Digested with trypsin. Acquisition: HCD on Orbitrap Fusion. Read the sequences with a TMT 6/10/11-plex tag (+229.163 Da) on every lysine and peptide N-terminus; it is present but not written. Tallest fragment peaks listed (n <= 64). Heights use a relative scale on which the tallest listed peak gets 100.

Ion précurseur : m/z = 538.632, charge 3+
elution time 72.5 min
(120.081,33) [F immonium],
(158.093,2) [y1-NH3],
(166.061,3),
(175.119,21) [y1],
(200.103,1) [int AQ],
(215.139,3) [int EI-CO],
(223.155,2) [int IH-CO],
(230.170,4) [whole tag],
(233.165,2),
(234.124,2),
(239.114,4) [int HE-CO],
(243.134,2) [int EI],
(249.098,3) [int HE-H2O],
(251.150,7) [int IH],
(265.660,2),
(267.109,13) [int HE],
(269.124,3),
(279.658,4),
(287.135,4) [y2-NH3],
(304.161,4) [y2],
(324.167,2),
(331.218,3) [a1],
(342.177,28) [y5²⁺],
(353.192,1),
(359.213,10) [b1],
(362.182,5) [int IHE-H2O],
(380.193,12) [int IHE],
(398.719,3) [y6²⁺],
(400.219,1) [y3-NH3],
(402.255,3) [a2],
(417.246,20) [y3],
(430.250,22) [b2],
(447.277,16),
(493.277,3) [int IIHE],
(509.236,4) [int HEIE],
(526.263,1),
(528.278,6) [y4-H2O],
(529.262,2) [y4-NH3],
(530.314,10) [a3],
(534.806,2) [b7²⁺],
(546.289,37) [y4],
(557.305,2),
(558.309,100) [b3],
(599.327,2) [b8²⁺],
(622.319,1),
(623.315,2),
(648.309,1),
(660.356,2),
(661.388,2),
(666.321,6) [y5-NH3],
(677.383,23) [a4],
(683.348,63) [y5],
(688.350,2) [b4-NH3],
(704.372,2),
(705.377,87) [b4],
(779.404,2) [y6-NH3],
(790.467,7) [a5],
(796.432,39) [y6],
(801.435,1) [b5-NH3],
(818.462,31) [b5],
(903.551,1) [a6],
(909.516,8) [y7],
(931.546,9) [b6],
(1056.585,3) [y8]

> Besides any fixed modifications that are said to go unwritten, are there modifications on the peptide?
None to report.

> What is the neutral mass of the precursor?
The m/z less the proton mass (1.00728), all multiplied by 3, is 1612.874 Da.

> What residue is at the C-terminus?
Arginine (R).

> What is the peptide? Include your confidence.
#1 EAQFIIHEIER [0.99]

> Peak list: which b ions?
b1, b2, b3, b4, b5, b6, b7 and b8.

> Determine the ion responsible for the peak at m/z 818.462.
The peak at m/z 818.462 comes from b5, that is, the first 5 residues (EAQFI), charge 1+.

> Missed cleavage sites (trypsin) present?
Missed cleavages: none.

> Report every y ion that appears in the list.
y1, y2, y3, y4, y5, y6, y7 and y8.